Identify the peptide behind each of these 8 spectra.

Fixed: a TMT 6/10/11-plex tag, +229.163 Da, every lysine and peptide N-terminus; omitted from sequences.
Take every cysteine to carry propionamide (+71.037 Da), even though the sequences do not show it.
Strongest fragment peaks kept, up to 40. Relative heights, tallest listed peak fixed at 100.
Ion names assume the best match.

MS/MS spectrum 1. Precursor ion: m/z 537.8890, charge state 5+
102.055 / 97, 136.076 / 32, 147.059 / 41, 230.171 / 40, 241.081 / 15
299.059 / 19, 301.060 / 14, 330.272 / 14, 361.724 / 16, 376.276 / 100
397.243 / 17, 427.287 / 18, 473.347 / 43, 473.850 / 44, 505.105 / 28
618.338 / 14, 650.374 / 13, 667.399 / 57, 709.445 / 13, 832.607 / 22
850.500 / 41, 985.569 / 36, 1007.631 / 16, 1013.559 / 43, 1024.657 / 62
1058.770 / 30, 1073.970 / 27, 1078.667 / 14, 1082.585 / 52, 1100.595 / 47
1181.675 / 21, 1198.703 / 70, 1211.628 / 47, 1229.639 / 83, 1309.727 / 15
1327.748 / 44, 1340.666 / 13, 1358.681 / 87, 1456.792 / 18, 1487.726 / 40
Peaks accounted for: y1 +K 376.276 | y3 +QY 667.399 | y4 +K 1024.657 | y5 +C 1198.703 | y6 +E 1327.748 | y7 +E 1456.792 | b4++ 361.724 | b5++ +A 397.243 | b6 +G 850.500 | b7 +Y 1013.559 | b8 +S 1100.595 | b9 +E 1229.639 | b10 +E 1358.681 | b11 +E 1487.726 | y3-NH3 650.374 | y4-NH3 1007.631 | y5-NH3 1181.675 | y6-H2O 1309.727 | b8-H2O 1082.585 | b9-H2O 1211.628 | b10-H2O 1340.666 | a7 985.569 | imm. E 102.055 | imm. Y 136.076 | tag ion 230.171
Top candidate: IIHEAGYSEEECKQYK
Confidence: firm
Chemical formula: C111[13C]12H192N25[15N]3O36S
Intensity explained: 76%
Protein's organism: Mus musculus

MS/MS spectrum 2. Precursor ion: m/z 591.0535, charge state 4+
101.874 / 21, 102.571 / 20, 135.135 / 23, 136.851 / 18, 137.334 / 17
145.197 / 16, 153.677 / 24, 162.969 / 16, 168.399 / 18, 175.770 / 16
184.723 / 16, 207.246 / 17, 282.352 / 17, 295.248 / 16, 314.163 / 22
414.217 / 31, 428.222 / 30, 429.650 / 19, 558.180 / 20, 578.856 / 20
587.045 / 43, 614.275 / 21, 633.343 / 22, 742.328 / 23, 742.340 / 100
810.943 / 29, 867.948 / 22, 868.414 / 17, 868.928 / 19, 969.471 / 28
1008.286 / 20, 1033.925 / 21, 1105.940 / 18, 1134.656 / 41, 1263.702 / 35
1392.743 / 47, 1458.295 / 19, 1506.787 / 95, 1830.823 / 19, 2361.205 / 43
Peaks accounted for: y7 1134.656 | y8 +E 1263.702 | y9 +E 1392.743 | y10 +N 1506.787 | y12++ +DI 867.948 | b3++ +MHE 314.163 | b4 +D 742.340 | b5++ +I 428.222 | b6 +N 969.471 | b8++ +EE 614.275 | parent 2361.205
Top candidate: MHEDINEEWISDKTR
Confidence: good
Chemical formula: C96[13C]8H163N25[15N]2O33S
Intensity explained: 45%
Protein's organism: Mus musculus

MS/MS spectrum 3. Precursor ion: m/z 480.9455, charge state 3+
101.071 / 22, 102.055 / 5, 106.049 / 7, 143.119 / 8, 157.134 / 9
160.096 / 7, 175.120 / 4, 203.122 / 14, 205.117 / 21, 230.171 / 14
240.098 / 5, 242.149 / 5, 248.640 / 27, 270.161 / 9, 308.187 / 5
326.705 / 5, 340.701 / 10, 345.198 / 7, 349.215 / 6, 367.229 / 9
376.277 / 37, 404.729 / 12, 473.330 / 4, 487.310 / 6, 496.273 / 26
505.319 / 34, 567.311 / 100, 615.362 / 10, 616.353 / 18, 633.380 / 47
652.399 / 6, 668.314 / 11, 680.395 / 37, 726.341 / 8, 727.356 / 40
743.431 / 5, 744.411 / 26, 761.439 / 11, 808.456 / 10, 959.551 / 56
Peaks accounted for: y1 +K 376.277 | y2 +E 505.319 | y3 +Q 633.380 | y4 +Q 761.439 | b1 +H 367.229 | b2 +E 496.273 | b2++ 248.640 | b3 +A 567.311 | b4 +L 680.395 | b4++ 340.701 | b5 +Q 808.456 | b5++ 404.729 | y2-H2O 487.310 | y3-NH3 616.353 | y3-H2O++ 308.187 | y4-H2O 743.431 | y4-NH3 744.411 | a4 652.399 | internal LQ 242.149 | imm. Q 101.071 | imm. E 102.055 | tag ion 230.171
Top candidate: HEALQQEK
Confidence: firm
Chemical formula: C57[13C]8H107N15[15N]2O19
Intensity explained: 67%
Protein's organism: Mus musculus

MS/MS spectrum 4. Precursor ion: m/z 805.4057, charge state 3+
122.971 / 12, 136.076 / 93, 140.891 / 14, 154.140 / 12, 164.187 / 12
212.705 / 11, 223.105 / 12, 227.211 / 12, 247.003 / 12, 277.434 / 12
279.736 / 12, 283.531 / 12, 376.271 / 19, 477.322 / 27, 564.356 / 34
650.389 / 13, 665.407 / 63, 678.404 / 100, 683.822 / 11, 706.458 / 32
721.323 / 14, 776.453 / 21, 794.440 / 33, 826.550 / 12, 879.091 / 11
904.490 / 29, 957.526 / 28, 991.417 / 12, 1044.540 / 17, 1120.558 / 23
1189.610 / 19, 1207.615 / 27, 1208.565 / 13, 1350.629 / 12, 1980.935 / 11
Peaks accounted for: y1 +K 376.271 | y2 +T 477.322 | y3 +S 564.356 | y4 +T 665.407 | y5 +E 794.440 | y6 +Y 957.526 | y7 +S 1044.540 | b4 678.404 | b6 +PE 904.490 | b8 +SE 1120.558 | b9 +S 1207.615 | b9-H2O 1189.610 | imm. Y 136.076
Top candidate: ITSFPESESYSYETSTK
Confidence: firm
Chemical formula: C102[13C]8H166N20[15N]2O38
Intensity explained: 64%
Protein's organism: Mus musculus

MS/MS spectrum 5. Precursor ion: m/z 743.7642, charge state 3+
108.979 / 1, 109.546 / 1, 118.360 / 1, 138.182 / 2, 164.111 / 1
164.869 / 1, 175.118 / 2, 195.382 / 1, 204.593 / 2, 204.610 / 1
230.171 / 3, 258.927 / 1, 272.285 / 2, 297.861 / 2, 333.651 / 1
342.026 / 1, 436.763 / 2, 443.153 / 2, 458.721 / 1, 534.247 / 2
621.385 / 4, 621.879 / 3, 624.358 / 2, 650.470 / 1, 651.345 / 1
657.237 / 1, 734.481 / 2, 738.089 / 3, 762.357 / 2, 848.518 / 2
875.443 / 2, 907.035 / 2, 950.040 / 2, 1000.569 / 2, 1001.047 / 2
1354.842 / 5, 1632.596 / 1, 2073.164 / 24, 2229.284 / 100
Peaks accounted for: y1 +R 175.118 | y4 +GCQ 534.247 | y6 +VE 762.357 | y7 +I 875.443 | y14++ 950.040 | b7++ 621.385 | b8 +I 1354.842 | b11++ +IVE 848.518 | parent-NH3+++ 738.089 | parent 2229.284 | tag ion 230.171
Top candidate: TSPQQKLIIVEGCQR
Confidence: good
Chemical formula: C91[13C]8H171N25[15N]2O28S
Intensity explained: 66%

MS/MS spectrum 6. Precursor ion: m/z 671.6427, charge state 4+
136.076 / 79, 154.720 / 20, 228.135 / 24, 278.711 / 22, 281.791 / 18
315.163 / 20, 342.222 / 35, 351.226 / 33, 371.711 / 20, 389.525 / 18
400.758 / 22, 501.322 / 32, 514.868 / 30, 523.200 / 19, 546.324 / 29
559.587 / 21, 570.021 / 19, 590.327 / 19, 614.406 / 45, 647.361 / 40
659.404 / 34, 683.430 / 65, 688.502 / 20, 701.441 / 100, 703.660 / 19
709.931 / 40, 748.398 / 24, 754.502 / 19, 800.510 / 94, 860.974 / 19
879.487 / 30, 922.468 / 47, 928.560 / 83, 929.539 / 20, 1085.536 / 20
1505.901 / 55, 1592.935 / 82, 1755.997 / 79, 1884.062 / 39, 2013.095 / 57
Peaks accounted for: y5++ 514.868 | y8++ +SSD 659.404 | y9++ +T 709.931 | y10 +S 1505.901 | y11 +S 1592.935 | y12 +Y 1755.997 | y13 +Q 1884.062 | b3 +SAL 501.322 | b4 +L 614.406 | b5 +S 701.441 | b6 +V 800.510 | b7 +Q 928.560 | b15 2013.095 | b5-H2O 683.430 | internal VQ 228.135 | internal SSDK 647.361 | imm. Y 136.076
Top candidate: SALLSVQYSSTSSDKPVVK
Confidence: firm
Chemical formula: C111[13C]12H206N25[15N]3O37
Intensity explained: 65%
Protein's organism: Mus musculus

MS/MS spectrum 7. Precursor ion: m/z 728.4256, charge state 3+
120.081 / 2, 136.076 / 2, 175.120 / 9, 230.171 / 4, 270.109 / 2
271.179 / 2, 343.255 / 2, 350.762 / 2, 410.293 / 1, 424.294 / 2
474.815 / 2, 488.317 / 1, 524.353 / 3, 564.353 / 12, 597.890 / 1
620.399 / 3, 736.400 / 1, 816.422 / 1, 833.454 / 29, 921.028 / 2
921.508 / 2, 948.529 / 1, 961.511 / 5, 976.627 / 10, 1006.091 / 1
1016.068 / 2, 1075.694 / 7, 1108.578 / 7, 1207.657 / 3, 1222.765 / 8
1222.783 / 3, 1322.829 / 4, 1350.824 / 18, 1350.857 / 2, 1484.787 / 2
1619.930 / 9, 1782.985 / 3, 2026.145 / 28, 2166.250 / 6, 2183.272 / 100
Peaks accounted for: y1 +R 175.120 | y4 +YII 564.353 | y6 +GD 736.400 | y7 +P 833.454 | y8 +Q 961.511 | y9 +F 1108.578 | y10 +V 1207.657 | y13++ +KFE 921.028 | b1 +L 343.255 | b2++ +K 350.762 | b3++ +F 424.294 | b4 +E 976.627 | b5 +V 1075.694 | b6 +F 1222.765 | b7 +Q 1350.824 | b10 +PGD 1619.930 | b11 +Y 1782.985 | b12++ +I 948.529 | y2-NH3 271.179 | y7-NH3 816.422 | a7 1322.829 | parent 2183.272 | internal PGD 270.109 | imm. F 120.081 | imm. Y 136.076 | tag ion 230.171
Top candidate: LKFEVFQPGDYIIR
Confidence: firm
Chemical formula: C99[13C]8H165N21[15N]2O25
Intensity explained: 81%
Protein's organism: Mus musculus

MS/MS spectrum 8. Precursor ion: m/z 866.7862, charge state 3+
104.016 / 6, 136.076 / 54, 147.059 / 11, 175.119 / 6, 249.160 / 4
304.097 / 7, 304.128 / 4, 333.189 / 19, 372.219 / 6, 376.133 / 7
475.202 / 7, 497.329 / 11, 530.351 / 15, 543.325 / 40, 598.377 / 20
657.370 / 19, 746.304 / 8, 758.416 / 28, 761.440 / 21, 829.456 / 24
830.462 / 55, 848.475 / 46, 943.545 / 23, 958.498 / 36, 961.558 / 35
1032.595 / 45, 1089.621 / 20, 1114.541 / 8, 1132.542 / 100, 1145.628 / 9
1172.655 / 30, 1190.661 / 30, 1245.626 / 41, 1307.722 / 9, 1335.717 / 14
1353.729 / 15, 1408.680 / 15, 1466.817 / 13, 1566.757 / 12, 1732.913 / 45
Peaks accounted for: y1 +R 175.119 | y3 +GT 333.189 | y5 +PI 543.325 | y6 +N 657.370 | y7 +T 758.416 | y8 +A 829.456 | y9 +E 958.498 | y10 +C 1132.542 | y11 +I 1245.626 | y12 +Y 1408.680 | y14 +GT 1566.757 | b3 +GPI 497.329 | b4 +T 598.377 | b5 +Y 761.440 | b6 +S 848.475 | b7 +L 961.558 | b8 +A 1032.595 | b9 +G 1089.621 | b10 +T 1190.661 | b11 +Y 1353.729 | b12 +I 1466.817 | y10-H2O 1114.541 | b6-H2O 830.462 | b7-H2O 943.545 | b10-H2O 1172.655 | b11-H2O 1335.717 | internal CE 304.097 | imm. Y 136.076
Top candidate: GPITYSLAGTYICEATNPIGTR
Confidence: firm
Chemical formula: C112[13C]4H185N28[15N]O36S
Intensity explained: 86%
Protein's organism: Mus musculus

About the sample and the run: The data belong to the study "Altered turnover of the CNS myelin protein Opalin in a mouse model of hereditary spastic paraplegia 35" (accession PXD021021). Sample species: Mus musculus. The sample was digested using trypsin. Mass spectrometer: LTQ Orbitrap Velos. Note that fragments of known charge are reported as if singly charged.